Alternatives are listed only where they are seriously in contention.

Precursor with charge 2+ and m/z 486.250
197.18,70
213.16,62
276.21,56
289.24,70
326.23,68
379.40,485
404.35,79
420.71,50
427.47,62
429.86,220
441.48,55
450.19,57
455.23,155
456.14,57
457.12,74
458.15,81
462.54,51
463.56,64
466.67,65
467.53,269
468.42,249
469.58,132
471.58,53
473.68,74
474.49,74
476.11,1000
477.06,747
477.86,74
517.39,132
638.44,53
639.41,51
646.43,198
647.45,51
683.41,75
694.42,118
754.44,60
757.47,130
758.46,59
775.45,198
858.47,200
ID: no confident match
Observed mass: 970.485 Da

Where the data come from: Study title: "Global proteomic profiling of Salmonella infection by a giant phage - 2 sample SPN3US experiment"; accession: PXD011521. Proteolysis: trypsin. The peptides were measured on LTQ Orbitrap Velos. Low-resolution MS/MS; allow 0.5 m/z on fragment masses.